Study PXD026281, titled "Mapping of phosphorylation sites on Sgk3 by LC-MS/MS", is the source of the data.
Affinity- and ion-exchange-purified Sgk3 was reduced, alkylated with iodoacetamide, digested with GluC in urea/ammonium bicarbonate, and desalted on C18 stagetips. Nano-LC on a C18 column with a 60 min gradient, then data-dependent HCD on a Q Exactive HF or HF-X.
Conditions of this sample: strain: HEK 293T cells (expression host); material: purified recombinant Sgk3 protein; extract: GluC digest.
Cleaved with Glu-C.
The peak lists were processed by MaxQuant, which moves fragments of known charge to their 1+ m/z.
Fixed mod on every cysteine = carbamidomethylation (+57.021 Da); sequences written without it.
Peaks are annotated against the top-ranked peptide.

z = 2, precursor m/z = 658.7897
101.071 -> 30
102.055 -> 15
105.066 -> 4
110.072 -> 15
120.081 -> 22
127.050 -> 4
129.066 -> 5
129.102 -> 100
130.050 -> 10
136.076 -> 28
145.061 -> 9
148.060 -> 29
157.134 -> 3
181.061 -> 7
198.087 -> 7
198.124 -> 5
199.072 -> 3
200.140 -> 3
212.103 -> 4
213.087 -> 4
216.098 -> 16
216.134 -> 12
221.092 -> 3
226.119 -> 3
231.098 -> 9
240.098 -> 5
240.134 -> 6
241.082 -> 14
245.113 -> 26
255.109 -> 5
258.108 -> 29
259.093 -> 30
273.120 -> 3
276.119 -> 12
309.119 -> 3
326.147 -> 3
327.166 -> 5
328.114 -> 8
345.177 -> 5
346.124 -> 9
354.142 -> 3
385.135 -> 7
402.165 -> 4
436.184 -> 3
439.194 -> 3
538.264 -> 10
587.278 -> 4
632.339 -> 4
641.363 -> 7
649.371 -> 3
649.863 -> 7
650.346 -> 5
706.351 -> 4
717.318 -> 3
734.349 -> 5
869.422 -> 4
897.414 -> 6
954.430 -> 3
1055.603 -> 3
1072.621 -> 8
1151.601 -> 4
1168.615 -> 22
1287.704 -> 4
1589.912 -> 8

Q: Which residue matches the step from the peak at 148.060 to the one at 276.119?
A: Observed 128.059, residue mass 128.059, matched to glutamine (Q).

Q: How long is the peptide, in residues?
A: It has 11 residues.

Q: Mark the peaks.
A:
101.071	Q immonium
102.055	E immonium
120.081	F immonium
130.050	y1-18
136.076	Y immonium
148.060	y1
198.124	b2-18
216.134	b2
255.109	int. GSQ-18
258.108	y2-18
259.093	y2-17
273.120	int. GSQ
276.119	y2
327.166	b3-18
345.177	b3
346.124	y3-17
402.165	y4-18
436.184	int. YGSQ
587.278	b5
706.351	a6
717.318	b6-17
734.349	b6
869.422	a7
897.414	b7
954.430	b8

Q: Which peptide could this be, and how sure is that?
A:
- SKEQNFYGSQE - secure, 99%

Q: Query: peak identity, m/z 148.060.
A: It is y1 at m/z 148.060: the last residue (E), charge 1+.